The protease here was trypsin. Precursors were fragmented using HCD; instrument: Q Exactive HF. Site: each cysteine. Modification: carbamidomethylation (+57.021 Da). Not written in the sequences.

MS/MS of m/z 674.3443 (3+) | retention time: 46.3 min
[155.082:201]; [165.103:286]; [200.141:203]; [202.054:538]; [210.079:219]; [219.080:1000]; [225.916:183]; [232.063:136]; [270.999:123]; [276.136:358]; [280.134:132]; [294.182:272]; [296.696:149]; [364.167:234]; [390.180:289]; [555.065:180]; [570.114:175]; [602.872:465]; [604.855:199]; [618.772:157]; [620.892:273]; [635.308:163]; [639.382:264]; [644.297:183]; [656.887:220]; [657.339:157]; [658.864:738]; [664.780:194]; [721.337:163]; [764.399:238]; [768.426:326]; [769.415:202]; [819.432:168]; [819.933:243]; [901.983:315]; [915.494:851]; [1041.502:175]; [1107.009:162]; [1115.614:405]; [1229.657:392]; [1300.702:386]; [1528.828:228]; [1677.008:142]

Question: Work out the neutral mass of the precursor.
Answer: The calculation (m/z − 1.00728) × 3 returns 2020.011 Da.

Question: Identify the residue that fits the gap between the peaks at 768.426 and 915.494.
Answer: Gap 147.068: phenylalanine (F), residue mass 147.068.

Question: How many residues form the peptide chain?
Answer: Residues: 17.

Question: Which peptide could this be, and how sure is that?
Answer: AM[Oxidation]FQNLANSLFEHELIK
P(correct): 0.99

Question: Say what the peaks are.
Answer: 155.082 b2-CH4SO, 219.080 b2, 390.180 int FQN, 639.382 y5, 657.339 b6-CH4SO, 721.337 b6, 768.426 y6, 819.432 y14-H2O^2+, 819.933 y14-NH3^2+, 901.983 y15^2+, 915.494 y7, 1115.614 y9, 1229.657 y10, 1300.702 y11

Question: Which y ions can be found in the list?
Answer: y5, y6, y7, y9, y10, y11 and y15.

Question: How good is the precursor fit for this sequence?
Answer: The error is +1.1 ppm, given a calculated m/z of 674.3435.

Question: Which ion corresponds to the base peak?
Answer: m/z 219.080 is due to b2, that is, the first 2 residues (AM), charge 1+.